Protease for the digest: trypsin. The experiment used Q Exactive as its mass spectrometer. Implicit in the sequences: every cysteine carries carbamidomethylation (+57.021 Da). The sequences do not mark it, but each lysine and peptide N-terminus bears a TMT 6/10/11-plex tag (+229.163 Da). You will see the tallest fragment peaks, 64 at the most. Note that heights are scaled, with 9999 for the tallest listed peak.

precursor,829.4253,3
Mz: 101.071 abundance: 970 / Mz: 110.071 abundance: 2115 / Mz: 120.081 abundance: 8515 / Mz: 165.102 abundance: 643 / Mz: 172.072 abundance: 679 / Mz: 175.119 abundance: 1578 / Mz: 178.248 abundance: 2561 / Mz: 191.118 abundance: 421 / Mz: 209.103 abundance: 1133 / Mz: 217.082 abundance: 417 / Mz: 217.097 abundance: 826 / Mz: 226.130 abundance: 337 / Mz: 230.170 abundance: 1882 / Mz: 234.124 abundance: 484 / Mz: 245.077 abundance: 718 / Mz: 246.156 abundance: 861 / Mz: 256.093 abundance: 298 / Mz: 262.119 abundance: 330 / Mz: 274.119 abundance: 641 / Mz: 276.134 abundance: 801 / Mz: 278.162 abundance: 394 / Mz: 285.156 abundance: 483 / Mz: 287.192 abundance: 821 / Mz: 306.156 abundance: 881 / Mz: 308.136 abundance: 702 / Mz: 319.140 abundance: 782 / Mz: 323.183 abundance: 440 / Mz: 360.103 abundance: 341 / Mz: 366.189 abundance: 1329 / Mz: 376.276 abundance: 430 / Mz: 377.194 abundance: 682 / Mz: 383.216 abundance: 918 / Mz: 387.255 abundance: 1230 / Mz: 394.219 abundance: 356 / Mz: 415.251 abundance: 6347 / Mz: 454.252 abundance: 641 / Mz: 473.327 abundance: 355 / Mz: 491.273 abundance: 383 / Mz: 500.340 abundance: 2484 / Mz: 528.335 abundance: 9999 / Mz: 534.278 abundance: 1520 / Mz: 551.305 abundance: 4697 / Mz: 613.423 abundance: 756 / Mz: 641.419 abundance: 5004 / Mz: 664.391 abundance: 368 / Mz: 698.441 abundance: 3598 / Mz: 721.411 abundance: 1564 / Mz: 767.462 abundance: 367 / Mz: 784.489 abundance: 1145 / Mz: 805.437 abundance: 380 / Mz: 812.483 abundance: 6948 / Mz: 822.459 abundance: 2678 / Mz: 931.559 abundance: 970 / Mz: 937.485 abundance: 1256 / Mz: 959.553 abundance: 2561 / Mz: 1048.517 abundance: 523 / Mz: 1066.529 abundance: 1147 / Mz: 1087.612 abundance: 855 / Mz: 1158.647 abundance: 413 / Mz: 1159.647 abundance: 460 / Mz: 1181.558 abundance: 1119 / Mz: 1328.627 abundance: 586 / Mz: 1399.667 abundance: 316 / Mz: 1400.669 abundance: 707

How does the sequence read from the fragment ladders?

In neutral form, the 3+ precursor at m/z 829.4253 has a mass of 2485.254 Da.

y series from the C-terminal end, starting value H2O + H+ (19.018):
y1 175.119: +156.101 = R
y2 246.156: +71.037 = A
y3 383.216: +137.060 = H
y4 454.252: +71.036 = A
y5 551.305: +97.053 = P
y6 664.391: +113.086 = L/I
y7 721.411: +57.020 = G
y8 822.459: +101.048 = T
y9 937.485: +115.026 = D
y10 1066.529: +129.044 = E
y11 1181.558: +115.029 = D
y12 1328.627: +147.069 = F
y13 1399.667: +71.040 = A
Difference between MH+ and the last y ion: 1086.59 = an unresolved gap

Series: b; read from: N-terminus; start: a proton (1.007):
b1 287.192: +286.185 = G with the terminal +229.16
b2 415.251: +128.059 = Q
b3 528.335: +113.084 = L/I
b4 641.419: +113.084 = L/I
b5 698.441: +57.022 = G
b6 812.483: +114.042 = N
b7 959.553: +147.070 = F
b8 1087.612: +128.059 = Q
b9 1158.647: +71.035 = A

Match = GQIIGNFQAFDEDTGLPAHAR, mass (calc.) = 2485.255 Da. Caveat: nothing in these steps tells L from I.

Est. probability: 0.99
Fragment matches: 175.119 y1, 246.156 y2, 383.216 y3, 454.252 y4, 551.305 y5, 664.391 y6, 721.411 y7, 822.459 y8, 937.485 y9, 1066.529 y10, 1181.558 y11, 1328.627 y12, 1399.667 y13, 287.192 b1, 415.251 b2, 528.335 b3, 641.419 b4, 698.441 b5, 812.483 b6, 959.553 b7, 1087.612 b8, 1158.647 b9, 366.189 y3-17, 534.278 y5-17, 805.437 y8-17, 1048.517 y10-18, 387.255 a2, 500.340 a3, 613.423 a4, 784.489 a6, 931.559 a7, 172.072 GN internal, 209.103 AH internal, 217.082 DT internal, 234.124 NF-28 internal, 245.077 DE internal, 262.119 NF internal, 276.134 FQ internal, 285.156 IGN internal, 306.156 PAH internal, 319.140 GNF internal, 360.103 DED internal, 377.194 PAHA internal, 101.071 immonium Q, 110.071 immonium H, 120.081 immonium F, 230.170 tag ion, 1159.647 b9 isotope